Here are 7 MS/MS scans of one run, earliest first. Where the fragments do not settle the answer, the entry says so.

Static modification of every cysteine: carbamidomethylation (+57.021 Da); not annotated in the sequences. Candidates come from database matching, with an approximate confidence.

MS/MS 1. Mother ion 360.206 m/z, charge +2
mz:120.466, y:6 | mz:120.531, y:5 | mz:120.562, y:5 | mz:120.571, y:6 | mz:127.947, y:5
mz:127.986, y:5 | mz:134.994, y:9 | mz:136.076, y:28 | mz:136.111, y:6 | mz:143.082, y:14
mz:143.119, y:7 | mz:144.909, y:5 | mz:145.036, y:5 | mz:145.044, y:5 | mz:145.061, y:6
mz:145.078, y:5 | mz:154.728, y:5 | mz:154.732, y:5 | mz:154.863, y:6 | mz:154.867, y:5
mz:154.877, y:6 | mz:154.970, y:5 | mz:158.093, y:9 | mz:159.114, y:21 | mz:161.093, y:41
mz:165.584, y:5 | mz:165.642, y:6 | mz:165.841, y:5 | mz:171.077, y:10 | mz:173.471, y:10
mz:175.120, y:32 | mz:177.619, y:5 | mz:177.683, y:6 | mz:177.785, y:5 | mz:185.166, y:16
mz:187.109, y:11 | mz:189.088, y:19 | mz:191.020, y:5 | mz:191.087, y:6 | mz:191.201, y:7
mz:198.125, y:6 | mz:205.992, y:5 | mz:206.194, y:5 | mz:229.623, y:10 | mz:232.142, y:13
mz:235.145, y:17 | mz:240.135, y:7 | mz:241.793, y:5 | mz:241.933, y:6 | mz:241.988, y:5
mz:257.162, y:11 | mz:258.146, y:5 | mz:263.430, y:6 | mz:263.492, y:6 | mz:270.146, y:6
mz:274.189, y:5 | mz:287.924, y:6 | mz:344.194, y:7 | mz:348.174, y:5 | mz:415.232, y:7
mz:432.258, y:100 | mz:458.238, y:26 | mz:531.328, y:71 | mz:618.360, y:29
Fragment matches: {"y1+ +R": 175.120, "y2+ +V": 274.189, "y4+ +AS": 432.258, "y5+ +V": 531.328, "y6+ +S": 618.360, "b2+ +TS": 189.088, "y1-NH3+": 158.093, "y2-NH3+": 257.162, "y3-NH3+": 344.194, "y4-NH3+": 415.232, "b2-H2O+": 171.077, "b3-H2O+": 270.146, "a2+": 161.093, "internal-SV-CO": 159.114, "internal-SV": 187.109, "internal-SVA-H2O": 240.135, "internal-SVA": 258.146}
Proposed sequence: TSVASVR
Posterior probability: 90%
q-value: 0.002; Stretches of unproven order: A4-S5

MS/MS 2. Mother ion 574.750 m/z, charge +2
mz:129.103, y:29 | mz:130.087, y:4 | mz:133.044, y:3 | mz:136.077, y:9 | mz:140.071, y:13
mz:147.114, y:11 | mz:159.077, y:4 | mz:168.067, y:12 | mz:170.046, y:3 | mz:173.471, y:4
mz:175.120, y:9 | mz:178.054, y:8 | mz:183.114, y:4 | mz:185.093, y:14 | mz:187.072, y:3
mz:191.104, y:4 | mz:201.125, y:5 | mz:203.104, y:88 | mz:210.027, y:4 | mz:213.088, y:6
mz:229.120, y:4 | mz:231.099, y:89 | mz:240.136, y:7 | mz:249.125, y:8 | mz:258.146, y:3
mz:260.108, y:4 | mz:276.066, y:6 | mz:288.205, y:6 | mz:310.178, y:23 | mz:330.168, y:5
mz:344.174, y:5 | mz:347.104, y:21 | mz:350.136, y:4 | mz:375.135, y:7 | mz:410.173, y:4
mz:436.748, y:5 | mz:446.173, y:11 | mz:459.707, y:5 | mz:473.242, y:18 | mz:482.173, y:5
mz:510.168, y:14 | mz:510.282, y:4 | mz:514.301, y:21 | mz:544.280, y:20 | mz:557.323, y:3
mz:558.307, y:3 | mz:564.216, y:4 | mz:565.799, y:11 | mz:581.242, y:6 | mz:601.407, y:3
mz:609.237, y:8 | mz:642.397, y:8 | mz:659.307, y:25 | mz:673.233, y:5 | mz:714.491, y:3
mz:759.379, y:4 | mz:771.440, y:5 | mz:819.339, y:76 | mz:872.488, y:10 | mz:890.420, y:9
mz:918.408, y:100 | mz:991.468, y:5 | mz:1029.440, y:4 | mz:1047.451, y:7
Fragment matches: none made
Proposed sequence: no confident match

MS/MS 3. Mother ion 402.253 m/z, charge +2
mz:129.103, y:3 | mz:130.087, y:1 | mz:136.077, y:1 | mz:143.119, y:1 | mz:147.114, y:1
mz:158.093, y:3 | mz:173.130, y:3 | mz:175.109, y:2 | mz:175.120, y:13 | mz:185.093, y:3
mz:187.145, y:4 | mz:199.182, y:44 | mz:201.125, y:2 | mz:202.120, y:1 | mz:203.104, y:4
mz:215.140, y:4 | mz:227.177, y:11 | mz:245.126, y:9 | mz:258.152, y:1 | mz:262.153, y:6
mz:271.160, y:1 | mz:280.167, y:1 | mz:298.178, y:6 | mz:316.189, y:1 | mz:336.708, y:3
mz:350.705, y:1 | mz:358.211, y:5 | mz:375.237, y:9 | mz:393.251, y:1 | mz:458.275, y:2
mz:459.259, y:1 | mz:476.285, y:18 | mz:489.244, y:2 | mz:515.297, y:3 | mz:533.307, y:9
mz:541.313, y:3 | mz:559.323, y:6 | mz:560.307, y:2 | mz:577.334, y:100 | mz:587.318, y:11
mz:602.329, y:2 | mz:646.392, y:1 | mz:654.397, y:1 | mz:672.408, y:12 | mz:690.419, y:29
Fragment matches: {"y1+ +R": 175.120, "y2+ +S": 262.153, "y3+ +I": 375.237, "y4+ +T": 476.285, "y5+ +T": 577.334, "y6+ +L": 690.419, "b2+ +IL": 227.177, "y1-NH3+": 158.093, "y2-NH3+": 245.126, "y3-NH3+": 358.211, "y4-H2O+": 458.275, "y4-NH3+": 459.259, "y5-H2O+": 559.323, "y5-NH3+": 560.307, "y5-H2O++": 280.167, "y6-H2O+": 672.408, "y6-H2O++": 336.708, "a2+": 199.182, "p-H2O++": 393.251, "internal-IS-CO": 173.130, "internal-TT-CO": 175.109, "internal-TT-H2O": 185.093, "internal-LT-CO": 187.145, "internal-IS": 201.125, "internal-TT": 203.104, "internal-LT": 215.140, "internal-LTT-H2O": 298.178, "internal-LTT": 316.189}
Proposed sequence: ILTTISR
Posterior probability: 99%
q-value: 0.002; Stretches of unproven order: none

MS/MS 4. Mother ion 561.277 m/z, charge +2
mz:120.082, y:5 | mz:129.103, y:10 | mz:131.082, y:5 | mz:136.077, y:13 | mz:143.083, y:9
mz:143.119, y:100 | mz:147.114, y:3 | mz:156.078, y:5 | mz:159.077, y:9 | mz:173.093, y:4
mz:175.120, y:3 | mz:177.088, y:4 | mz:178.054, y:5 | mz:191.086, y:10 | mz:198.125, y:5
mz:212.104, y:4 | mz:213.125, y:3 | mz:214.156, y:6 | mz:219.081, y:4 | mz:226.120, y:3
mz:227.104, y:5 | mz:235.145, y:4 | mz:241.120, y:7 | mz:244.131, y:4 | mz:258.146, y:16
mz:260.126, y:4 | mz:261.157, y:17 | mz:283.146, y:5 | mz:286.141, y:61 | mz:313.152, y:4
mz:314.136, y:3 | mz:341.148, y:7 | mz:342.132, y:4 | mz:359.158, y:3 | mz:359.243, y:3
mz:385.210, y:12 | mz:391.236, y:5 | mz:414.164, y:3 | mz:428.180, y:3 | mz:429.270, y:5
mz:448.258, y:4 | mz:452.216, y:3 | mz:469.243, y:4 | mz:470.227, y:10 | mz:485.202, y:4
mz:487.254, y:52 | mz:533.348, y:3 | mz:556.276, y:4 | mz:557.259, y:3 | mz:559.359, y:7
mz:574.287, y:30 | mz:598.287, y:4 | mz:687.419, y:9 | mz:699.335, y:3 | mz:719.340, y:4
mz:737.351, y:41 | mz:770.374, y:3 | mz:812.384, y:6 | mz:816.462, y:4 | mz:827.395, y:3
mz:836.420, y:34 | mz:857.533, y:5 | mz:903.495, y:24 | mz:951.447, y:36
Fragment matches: none made
Proposed sequence: no confident match

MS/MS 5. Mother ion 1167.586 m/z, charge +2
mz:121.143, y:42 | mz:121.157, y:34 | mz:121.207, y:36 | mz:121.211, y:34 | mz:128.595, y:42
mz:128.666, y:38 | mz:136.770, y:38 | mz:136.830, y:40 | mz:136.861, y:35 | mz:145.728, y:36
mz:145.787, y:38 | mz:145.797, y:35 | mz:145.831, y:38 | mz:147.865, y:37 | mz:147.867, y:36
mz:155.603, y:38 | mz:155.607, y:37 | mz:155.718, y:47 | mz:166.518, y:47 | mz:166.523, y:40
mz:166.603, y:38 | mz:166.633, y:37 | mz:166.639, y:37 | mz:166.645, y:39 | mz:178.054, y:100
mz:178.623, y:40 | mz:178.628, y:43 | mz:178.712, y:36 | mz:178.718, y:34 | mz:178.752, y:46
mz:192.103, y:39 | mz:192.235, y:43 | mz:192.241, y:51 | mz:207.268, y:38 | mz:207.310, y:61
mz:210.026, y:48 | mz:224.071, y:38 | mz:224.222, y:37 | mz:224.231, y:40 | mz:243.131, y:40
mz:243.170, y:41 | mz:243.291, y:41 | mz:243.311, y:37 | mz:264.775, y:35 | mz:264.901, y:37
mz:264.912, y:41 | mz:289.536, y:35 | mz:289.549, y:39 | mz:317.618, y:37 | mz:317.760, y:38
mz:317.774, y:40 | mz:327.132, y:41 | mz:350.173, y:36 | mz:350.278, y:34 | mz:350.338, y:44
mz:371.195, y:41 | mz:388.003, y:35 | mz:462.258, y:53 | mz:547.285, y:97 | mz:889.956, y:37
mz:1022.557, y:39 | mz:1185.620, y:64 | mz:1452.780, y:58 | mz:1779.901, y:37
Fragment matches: {"y4+": 462.258, "y9+": 1022.557, "y10+ +Y": 1185.620, "y13+ +PAV": 1452.780, "y16++ +PND": 889.956, "b4+": 371.195}
Proposed sequence: AAVEANPNDPAVYYNLAVLSDK
Posterior probability: 85%
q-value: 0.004; Stretches of unproven order: A1-E4, A5-N6, P7-D9, P10-V12, Y14-V18, L19-K22

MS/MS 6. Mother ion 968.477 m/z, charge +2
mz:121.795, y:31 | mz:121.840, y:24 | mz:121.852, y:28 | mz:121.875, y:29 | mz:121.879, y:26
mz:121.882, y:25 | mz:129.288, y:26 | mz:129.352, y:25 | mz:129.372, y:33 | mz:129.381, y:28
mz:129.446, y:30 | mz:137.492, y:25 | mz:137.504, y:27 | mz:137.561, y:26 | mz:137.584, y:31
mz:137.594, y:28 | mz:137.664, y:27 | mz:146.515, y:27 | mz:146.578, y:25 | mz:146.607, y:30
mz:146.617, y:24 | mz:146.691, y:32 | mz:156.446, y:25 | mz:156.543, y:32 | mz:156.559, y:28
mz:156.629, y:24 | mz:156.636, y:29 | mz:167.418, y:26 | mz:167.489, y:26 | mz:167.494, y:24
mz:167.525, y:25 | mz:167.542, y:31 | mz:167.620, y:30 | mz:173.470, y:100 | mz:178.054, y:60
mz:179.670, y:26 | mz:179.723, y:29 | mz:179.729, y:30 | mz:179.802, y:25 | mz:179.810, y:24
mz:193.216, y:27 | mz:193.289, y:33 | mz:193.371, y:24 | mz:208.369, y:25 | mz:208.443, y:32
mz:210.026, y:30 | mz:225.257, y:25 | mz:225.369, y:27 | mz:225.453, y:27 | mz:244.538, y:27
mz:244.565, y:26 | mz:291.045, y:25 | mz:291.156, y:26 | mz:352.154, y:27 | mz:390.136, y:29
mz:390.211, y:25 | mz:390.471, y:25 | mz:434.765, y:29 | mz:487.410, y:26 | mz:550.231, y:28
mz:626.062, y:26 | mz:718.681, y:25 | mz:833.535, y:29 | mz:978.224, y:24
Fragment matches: none made
Proposed sequence: no peptide assigned

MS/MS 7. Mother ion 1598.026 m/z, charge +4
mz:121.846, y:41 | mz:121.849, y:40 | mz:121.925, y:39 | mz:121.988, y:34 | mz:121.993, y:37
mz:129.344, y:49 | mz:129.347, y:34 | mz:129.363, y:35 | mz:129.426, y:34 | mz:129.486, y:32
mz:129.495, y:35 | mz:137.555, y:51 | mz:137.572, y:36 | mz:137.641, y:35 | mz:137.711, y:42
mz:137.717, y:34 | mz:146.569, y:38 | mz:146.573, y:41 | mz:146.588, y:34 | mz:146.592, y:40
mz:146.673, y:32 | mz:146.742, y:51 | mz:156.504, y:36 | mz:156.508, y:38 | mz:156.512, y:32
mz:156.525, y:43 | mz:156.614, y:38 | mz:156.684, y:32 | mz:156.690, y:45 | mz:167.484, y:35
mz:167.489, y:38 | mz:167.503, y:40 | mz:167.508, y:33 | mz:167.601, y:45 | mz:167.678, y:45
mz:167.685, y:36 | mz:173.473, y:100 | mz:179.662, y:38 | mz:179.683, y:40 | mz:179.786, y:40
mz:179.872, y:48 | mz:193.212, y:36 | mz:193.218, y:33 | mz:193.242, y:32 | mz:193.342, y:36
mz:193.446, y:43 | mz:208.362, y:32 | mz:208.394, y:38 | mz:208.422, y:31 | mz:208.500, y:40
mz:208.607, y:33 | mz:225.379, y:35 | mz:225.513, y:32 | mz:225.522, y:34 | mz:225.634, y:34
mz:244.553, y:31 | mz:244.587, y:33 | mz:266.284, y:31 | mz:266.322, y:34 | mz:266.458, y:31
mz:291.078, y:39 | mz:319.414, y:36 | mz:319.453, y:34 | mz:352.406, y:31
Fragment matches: none made
Proposed sequence: no confident match

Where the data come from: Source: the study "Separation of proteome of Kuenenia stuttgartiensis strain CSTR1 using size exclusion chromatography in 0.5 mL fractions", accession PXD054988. This one is from Candidatus Kuenenia stuttgartensis. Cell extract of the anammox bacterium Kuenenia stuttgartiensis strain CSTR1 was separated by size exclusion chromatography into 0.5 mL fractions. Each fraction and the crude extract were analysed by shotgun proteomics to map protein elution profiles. Sample details: run type: fraction series; strain: CSTR1; material: cell extract; extract: size exclusion fraction F3 (0.5 mL); fraction: F3. Proteolytic enzyme: trypsin. Fragment spectra were generated by HCD and measured on Orbitrap Fusion.